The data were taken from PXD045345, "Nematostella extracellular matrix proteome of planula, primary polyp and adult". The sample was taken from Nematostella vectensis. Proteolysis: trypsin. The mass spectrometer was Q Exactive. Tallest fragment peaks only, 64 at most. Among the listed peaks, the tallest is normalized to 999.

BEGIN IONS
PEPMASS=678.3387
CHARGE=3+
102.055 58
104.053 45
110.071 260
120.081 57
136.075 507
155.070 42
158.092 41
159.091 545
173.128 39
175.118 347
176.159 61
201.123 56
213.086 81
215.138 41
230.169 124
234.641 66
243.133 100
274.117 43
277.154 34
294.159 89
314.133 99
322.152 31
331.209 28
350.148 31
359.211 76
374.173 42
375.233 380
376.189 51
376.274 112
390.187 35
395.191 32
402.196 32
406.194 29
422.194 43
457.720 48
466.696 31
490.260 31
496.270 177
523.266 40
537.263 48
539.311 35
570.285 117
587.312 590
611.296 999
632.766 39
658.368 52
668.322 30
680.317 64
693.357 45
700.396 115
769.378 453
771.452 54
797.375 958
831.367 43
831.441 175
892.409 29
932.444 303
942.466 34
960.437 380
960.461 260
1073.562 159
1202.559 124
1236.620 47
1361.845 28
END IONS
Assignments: 611.296 is b3, 797.375 is b4, 587.312 is y5, 159.091 is imm(W), 136.075 is imm(Y), 769.378 is a4, 960.437 is b5, 375.233 is y3, 175.118 is y1, 932.444 is a5, 110.071 is imm(H), 496.270 is b2, 831.441 is y7, 1073.562 is y9, 1202.559 is b7, 230.169 is tag ion, 570.285 is y5-NH3, 700.396 is y6, 243.133 is internal IE, 314.133 is internal PDT, 294.159 is y5²⁺, 213.086 is internal PD, 359.211 is b1, 102.055 is imm(E), 201.123 is internal TV, 537.263 is b6²⁺, 1236.620 is y10, 104.053 is imm(M), 374.173 is internal IEM, 158.092 is y1-NH3, 215.138 is internal IE-CO, 173.128 is internal TV-CO, 390.187 is b4-H2O²⁺, 942.466 is y8-H2O, 277.154 is internal YI, 322.152 is internal WY-CO, 350.148 is internal WY, 490.260 is y4, 406.194 is internal YIE
Top candidate: [+229.1629]-EHDWYIEMIPDTVR
Match probability: 99%
Not ruled out: none
Modified residues: a TMT 6/10/11-plex tag on the N-terminus
Chemical formula: C89[13C]4H138N21[15N]O27S
Theoretical neutral mass: 2031.9927 Da
Explained intensity: 85%
Bonds covered: 12 of 13
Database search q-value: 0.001